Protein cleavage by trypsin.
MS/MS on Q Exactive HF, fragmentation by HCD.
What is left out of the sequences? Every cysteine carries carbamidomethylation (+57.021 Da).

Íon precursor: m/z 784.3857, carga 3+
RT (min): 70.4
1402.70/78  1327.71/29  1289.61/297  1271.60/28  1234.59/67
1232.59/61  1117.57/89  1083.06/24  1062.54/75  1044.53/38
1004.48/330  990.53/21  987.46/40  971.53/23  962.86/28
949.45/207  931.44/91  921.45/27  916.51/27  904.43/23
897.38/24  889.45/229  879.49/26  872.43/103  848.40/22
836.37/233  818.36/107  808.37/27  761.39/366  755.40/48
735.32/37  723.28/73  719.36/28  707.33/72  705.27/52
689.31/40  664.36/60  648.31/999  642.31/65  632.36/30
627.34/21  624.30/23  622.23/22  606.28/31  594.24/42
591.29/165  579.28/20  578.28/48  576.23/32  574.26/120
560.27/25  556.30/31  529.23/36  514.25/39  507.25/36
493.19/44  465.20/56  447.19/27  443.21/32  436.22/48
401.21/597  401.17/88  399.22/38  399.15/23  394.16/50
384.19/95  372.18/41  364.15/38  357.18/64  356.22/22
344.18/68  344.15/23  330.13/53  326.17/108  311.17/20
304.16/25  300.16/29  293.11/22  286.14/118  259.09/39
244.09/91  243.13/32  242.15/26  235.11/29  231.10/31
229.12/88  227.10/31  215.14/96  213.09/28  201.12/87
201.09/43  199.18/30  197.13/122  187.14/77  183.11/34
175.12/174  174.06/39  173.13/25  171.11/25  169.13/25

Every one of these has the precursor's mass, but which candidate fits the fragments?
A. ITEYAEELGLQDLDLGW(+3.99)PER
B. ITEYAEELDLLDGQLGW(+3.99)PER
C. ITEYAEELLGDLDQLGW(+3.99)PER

Selected: C, ITEYAEELLGDLDQLGW(+3.99)PER.

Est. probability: 90%
Fragment ions: 175.12 [y1]; 304.16 [y2]; 401.21 [y3]; 591.29 [y4]; 648.31 [y5]; 761.39 [y6]; 889.45 [y7]; 1004.48 [y8]; 1117.57 [y9]; 1232.59 [y10]; 1289.61 [y11]; 1402.70 [y12]; 215.14 [b2]; 344.18 [b3]; 507.25 [b4]; 578.28 [b5]; 707.33 [b6]; 836.37 [b7]; 949.45 [b8]; 1062.54 [b9]; 1234.59 [b11]; 384.19 [y3-NH3]; 574.26 [y4-NH3]; 872.43 [y7-NH3]; 436.22 [y7-H2O++]; 987.46 [y8-NH3]; 1271.60 [y11-H2O]; 197.13 [b2-H2O]; 326.17 [b3-H2O]; 560.27 [b5-H2O]; 689.31 [b6-H2O]; 818.36 [b7-H2O]; 931.44 [b8-H2O]; 1044.53 [b9-H2O]; 187.14 [a2]; 808.37 [a7]; 921.45 [a8]; 171.11 [internal LG]; 201.09 [internal AE]; 201.12 [internal DL-CO]; 213.09 [internal TE-H2O]; 227.10 [internal PE]; 229.12 [internal DL]; 231.10 [internal TE]; 235.11 [internal YA]; 242.15 [internal QL]; 243.13 [internal EL]; 244.09 [internal DQ]; 259.09 [internal EE]; 286.14 [internal LGD]; 293.11 [internal EY]; 330.13 [internal AEE]; 344.15 [internal DLD]; 356.22 [internal ELL]; 357.18 [internal LDQ]; 364.15 [internal EYA]; 372.18 [internal EEL]; 394.16 [internal TEY]; 399.22 [internal LLGD]; 401.17 [internal GDLD]; 443.21 [internal AEEL]; 465.20 [internal TEYA]; 493.19 [internal EYAE]